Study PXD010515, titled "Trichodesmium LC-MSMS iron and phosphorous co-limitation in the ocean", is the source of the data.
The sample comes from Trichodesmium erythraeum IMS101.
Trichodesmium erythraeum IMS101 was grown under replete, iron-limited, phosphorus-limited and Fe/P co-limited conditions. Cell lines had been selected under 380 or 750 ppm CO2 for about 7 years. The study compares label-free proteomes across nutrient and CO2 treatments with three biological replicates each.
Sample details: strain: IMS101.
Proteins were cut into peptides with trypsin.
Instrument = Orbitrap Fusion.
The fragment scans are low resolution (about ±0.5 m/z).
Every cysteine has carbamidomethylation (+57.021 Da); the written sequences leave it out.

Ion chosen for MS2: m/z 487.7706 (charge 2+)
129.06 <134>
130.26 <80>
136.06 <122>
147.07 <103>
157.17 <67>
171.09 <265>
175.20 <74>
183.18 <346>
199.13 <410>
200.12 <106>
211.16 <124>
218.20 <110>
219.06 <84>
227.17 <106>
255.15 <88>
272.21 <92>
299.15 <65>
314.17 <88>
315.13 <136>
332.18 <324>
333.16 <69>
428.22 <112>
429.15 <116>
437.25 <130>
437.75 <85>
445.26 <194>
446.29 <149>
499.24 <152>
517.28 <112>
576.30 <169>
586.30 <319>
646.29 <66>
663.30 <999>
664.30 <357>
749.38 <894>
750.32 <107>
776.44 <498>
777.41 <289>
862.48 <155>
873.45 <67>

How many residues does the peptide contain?
It contains 9 residues.

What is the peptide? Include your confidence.
TPISMINAK
Confidence: very high, 99%

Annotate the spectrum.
[(147.07, "y1"), (218.20, "y2"), (332.18, "y3"), (445.26, "y4"), (576.30, "y5"), (663.30, "y6"), (776.44, "y7"), (873.45, "y8"), (437.25, "y8^2+"), (199.13, "b2"), (129.06, "y1-18"), (314.17, "y3-18"), (315.13, "y3-17"), (646.29, "y6-17"), (171.09, "a2"), (428.22, "y4-17 or y8-18^2+"), (664.30, "y6 isotope"), (777.41, "y7 isotope")]